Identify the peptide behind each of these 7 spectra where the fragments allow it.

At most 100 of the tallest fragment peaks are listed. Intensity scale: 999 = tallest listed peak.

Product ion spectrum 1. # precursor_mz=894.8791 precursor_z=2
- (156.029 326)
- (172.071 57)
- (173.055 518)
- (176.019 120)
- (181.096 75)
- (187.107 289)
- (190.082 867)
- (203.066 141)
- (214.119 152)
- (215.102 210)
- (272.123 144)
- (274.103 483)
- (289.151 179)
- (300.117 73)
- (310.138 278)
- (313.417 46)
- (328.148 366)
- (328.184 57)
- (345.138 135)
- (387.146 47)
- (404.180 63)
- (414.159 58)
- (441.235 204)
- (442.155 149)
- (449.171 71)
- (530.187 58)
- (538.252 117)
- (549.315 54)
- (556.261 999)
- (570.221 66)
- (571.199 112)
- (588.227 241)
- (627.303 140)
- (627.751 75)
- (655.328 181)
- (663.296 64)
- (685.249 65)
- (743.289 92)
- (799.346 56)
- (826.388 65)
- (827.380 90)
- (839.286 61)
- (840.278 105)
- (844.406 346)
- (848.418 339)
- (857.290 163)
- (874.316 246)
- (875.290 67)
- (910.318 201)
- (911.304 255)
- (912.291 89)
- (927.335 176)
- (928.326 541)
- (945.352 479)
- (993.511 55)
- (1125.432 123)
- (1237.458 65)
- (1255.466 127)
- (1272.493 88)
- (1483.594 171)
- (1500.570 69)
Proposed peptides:
1. SDAANENGDAPTEIDVNG (99%)
Monoisotopic mass: 1787.7446 Da; Cleavage: one end was not made by the enzyme
Fragment matches:
556.261 internal PTEID
190.082 y2
928.326 b10-NH3
173.055 y2-NH3
274.103 b3
945.352 b10
328.148 internal PTE
844.406 y8
187.107 internal DV-CO
310.138 internal PTE-H2O
874.316 b9
588.227 b6
215.102 internal DV
441.235 internal PTEI
655.328 internal PTEIDV
289.151 y3
927.335 b10-H2O
1483.594 b15-NH3
857.290 b9-NH3
214.119 internal VN
442.155 b5-NH3
272.123 y3-NH3
203.066 b2
345.138 b4
1255.466 b13-NH3
1125.432 b12-H2O
571.199 b6-NH3
827.380 y8-NH3
1272.493 b13
570.221 b6-H2O
826.388 y8-H2O
685.249 b7-NH3
404.180 y4
172.071 y2-H2O
387.146 y4-NH3

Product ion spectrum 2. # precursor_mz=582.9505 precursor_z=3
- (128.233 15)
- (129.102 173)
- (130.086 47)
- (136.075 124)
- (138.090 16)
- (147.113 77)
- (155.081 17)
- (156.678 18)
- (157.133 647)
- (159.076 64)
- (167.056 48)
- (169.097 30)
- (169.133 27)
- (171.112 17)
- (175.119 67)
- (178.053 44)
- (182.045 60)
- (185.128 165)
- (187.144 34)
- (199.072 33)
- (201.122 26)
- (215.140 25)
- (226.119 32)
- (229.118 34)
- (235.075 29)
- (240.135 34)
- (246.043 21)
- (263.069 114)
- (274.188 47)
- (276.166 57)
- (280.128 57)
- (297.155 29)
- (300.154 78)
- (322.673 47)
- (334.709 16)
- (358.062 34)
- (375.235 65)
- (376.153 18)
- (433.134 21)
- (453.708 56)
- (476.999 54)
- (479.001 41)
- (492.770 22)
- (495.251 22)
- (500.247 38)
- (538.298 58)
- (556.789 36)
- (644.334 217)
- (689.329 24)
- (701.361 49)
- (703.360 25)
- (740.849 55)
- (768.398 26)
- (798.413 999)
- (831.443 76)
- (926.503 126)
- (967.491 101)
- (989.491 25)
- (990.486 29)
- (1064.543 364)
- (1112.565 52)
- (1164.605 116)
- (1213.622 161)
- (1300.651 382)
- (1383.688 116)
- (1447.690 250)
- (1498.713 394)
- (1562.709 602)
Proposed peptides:
1. ALDM[Oxidation]STE[Carbamidomethyl]KPYYVTR (90%)
Monoisotopic mass: 1745.8294 Da
Fragment matches:
798.413 y6
157.133 a2
1562.709 y12
1498.713 y12-CH4SO
1300.651 y10
1447.690 y11
185.128 b2
1213.622 y9
926.503 y7
136.075 imm(Y)
1383.688 y11-CH4SO
263.069 internal DM[Oxidation]
300.154 b3
175.119 y1
375.235 y3
538.298 y4
276.166 y2
1112.565 y8
701.361 y5
556.789 y8^2
229.118 internal LD
235.075 internal M[Oxidation]S
201.122 internal VT
376.153 internal LDM[Oxidation]

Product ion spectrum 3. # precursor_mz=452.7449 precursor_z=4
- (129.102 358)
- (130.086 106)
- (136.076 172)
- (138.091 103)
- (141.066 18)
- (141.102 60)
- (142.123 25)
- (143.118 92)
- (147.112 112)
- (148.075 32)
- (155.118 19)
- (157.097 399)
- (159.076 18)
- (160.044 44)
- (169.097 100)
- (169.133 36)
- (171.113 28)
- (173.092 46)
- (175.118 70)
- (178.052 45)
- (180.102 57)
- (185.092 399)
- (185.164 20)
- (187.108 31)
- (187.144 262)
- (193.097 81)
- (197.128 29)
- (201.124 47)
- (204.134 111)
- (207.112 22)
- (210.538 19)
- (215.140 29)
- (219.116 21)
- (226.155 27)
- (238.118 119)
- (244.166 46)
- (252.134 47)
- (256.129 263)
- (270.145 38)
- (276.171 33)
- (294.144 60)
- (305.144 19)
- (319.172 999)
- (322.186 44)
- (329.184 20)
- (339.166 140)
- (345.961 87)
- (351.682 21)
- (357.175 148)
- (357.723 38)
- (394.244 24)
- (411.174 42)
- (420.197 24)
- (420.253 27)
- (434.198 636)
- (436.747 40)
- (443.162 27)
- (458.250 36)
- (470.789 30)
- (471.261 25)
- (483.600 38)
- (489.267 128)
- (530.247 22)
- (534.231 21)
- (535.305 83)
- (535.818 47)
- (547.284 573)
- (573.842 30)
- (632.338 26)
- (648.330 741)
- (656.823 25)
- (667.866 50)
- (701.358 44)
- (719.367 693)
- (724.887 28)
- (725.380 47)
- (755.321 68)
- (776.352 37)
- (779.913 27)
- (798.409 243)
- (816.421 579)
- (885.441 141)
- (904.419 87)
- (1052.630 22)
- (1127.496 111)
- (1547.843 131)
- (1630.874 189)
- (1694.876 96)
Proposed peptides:
1. IM[Oxidation]VNAH[Carbamidomethyl]EAVRPTGIAR (35%)
Fragment matches:
1630.874 y15-CH4SO
1547.843 y14
1694.876 y15
535.305 y10^2
175.118 y1
667.866 y12^2
725.380 b13^2
436.747 p-CH4SO^4
483.600 y13^3
470.789 y9^2
197.128 b2-CH4SO
724.887 y13^2
632.338 y11^2

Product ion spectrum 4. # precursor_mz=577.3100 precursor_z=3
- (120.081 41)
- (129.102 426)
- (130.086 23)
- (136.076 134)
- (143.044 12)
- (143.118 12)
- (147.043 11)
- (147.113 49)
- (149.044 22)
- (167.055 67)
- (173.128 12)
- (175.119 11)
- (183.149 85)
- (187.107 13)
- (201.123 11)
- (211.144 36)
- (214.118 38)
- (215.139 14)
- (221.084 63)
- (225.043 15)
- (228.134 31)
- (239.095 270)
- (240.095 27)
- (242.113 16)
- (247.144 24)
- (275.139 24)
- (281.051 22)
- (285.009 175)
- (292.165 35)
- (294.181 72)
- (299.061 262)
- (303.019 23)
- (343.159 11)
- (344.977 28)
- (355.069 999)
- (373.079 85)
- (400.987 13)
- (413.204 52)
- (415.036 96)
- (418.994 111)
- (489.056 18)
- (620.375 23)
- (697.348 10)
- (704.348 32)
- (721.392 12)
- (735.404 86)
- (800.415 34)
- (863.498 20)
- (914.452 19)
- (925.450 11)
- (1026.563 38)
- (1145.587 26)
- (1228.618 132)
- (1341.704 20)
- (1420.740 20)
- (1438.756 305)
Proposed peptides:
1. YKPISDYKN[Deamidated]NLVFK (95%)
Monoisotopic mass: 1728.9087 Da
Fragment matches:
129.102 y1-H2O
1438.756 y12
136.076 imm(Y)
1228.618 y10
735.404 y6
294.181 y2
413.204 internal PISD
147.113 y1
120.081 imm(F)
1026.563 y8
292.165 b2
275.139 b2-NH3
620.375 y5
130.086 y1-NH3
1420.740 y12-H2O
1341.704 y11
863.498 y7
343.159 internal N[Deamidated]NL

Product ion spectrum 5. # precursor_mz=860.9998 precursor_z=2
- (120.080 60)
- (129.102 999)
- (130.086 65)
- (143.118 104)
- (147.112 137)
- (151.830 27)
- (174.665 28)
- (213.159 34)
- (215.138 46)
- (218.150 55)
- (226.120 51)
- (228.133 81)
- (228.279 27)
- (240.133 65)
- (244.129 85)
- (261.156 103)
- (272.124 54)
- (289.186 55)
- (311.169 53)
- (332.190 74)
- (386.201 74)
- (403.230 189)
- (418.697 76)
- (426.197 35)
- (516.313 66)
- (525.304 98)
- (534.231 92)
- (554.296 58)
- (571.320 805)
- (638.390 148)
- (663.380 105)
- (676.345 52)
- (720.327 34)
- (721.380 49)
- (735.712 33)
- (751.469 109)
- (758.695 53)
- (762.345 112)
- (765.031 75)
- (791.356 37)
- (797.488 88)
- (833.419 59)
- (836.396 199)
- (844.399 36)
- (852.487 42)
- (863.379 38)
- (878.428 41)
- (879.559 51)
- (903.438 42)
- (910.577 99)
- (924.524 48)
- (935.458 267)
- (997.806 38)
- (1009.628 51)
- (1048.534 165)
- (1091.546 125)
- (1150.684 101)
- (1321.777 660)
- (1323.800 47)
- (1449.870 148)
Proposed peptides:
1. [Formyl]-SGVKPNTVLLIPAAANK (70%)
2. S[Formyl]GVKPNTVLLIPAAANK (15%)
Fragment matches for the leading candidate:
129.102 y1-H2O
571.320 y6
1321.777 y13
403.230 y4
638.390 internal PNTVLL
1449.870 y14
147.112 y1
261.156 y2
1150.684 b11
910.577 y9
525.304 internal PNTVL
797.488 y8
244.129 a3
386.201 y4-NH3
332.190 y3
240.133 internal PAA
130.086 y1-NH3
554.296 y6-NH3
272.124 b3
311.169 internal PAAA
1009.628 y10
924.524 b9
852.487 p-NH3^2
213.159 internal VL

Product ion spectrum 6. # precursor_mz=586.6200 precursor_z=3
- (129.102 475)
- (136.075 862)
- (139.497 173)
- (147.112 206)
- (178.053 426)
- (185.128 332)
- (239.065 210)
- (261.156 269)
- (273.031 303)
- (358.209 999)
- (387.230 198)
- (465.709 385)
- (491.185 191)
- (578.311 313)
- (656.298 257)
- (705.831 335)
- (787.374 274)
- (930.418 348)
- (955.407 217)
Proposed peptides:
1. IAYVDQSH[Carbamidomethyl]SNIDPNK (15%)
2. IAYVD[Carbamidomethyl]QSHSNIDPNK (10%)
3. IAYVDQSHSNID[Carbamidomethyl]PNK (10%)
Fragment matches for the leading candidate:
358.209 y3
136.075 imm(Y)
129.102 y1-H2O
705.831 y12^2
185.128 b2
261.156 y2
656.298 y11^2
147.112 y1

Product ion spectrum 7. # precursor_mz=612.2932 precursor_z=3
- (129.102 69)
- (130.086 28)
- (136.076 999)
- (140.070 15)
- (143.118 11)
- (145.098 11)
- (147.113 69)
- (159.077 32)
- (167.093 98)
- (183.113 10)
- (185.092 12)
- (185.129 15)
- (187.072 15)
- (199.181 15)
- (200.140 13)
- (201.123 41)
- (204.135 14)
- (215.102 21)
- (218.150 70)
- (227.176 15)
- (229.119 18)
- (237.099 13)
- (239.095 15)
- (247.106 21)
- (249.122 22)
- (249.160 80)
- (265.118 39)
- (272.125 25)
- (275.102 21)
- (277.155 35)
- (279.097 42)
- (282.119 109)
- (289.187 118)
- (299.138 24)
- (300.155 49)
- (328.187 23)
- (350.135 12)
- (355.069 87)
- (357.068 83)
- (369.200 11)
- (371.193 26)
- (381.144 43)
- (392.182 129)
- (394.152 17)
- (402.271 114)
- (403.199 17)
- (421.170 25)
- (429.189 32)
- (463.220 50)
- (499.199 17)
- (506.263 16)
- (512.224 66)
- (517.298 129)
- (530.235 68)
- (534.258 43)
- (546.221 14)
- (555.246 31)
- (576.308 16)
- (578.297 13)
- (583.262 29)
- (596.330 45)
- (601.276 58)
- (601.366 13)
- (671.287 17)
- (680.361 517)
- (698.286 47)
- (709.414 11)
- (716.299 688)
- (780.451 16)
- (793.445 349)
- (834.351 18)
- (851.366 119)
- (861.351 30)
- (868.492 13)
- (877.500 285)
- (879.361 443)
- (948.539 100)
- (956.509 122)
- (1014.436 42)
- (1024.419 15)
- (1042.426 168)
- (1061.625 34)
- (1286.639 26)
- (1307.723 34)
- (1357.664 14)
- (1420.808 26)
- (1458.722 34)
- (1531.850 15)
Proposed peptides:
1. H[Carbamidomethyl]SFTADYYLYDIAAK (50%)
2. [Carbamidomethyl]-HSFTADYYLYDIAAK (20%)
Fragment matches for the leading candidate:
136.076 imm(Y)
716.299 b6
680.361 y6
879.361 b7
793.445 y7
1042.426 b8
392.182 internal LYD
517.298 y5
956.509 y8
851.366 a7
289.187 y3
402.271 y4
282.119 b2
167.093 a1
249.160 internal YL-CO
218.150 y2
147.113 y1
129.102 y1-H2O
530.235 b4
512.224 b4-H2O
601.276 b5
463.220 internal YDIA
300.155 internal DIA
698.286 b6-H2O
1014.436 a8
279.097 internal DY
201.123 y2-NH3
277.155 internal YL
429.189 b3
159.077 internal AD-CO
555.246 internal DYYL
861.351 b7-H2O
583.262 b5-H2O
130.086 y1-NH3
371.193 internal DIAA
249.122 internal FT
229.119 internal DI
185.129 internal IA
1024.419 b8-H2O
187.072 internal AD
200.140 y2-H2O
350.135 internal ADY
145.098 y3^2

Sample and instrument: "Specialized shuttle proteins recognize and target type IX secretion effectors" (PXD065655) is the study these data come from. The origin of the sample is Flavobacterium johnsoniae. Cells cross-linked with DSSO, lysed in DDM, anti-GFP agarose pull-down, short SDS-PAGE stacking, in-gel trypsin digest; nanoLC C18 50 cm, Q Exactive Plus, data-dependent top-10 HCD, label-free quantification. enzyme=trypsin. For these measurements the instrument was Q Exactive Plus. Fragment peaks have been charge-reduced to 1+ wherever their charge could be determined.